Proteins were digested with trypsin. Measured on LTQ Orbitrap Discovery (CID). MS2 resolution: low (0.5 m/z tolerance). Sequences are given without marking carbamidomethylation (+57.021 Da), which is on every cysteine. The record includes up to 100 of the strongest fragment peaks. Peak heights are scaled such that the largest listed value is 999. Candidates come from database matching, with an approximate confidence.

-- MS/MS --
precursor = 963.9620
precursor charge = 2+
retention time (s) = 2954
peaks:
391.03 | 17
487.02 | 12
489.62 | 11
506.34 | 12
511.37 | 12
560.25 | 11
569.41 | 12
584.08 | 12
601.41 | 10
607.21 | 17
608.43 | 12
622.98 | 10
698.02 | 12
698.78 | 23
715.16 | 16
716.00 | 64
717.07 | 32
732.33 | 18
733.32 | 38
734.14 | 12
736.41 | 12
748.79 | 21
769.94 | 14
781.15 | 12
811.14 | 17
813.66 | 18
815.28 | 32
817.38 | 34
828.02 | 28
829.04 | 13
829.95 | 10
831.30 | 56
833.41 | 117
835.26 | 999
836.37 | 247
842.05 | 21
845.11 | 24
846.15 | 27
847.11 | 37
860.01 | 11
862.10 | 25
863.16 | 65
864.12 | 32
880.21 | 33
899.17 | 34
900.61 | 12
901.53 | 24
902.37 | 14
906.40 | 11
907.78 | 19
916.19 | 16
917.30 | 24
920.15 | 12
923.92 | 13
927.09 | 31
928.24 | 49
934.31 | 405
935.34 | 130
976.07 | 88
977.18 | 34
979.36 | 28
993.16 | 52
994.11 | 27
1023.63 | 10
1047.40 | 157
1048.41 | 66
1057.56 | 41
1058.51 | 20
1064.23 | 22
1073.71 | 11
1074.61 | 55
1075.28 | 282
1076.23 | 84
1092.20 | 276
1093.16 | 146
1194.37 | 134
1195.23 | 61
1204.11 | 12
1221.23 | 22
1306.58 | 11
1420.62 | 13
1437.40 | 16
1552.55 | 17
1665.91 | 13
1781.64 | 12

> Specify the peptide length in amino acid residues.
16 residues.

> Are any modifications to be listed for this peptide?
No, there is none to report.

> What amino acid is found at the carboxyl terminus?
Residue: lysine (K).

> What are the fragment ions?
y7 835.26, y8 934.31, y9 1047.40, y10 1194.37, y14 2+ 842.05, b6 733.32, b7 880.21, b8 993.16, b9 1092.20, y7-H2O 817.38, y8-NH3 917.30, b6-NH3 716.00, b7-H2O 862.10, b7-NH3 863.16, b8-NH3 976.07, b9-NH3 1075.28, b6-NH3 13C 717.07, b6 13C 734.14, y7 13C 836.37, b7-NH3 13C 864.12, y8 13C 935.34, b8-NH3 13C 977.18, b8 13C 994.11, y9 13C 1048.41, b9-NH3 13C 1076.23, b9 13C 1093.16, y10 13C 1195.23

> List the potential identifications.
LMMNNEFIVPMTEETK
Conf.: almost certain, 99%

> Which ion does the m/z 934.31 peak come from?
The peak at m/z 934.31 is the ion y8, which here means the last 8 residues (VPMTEETK), charge 1+.

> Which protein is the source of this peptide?
Ryanodine receptor 2 (Ryr2, E9Q401), residues 1720 to 1735.

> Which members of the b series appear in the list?
b6, b7, b8 and b9.

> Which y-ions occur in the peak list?
y7, y8, y9, y10 and y14.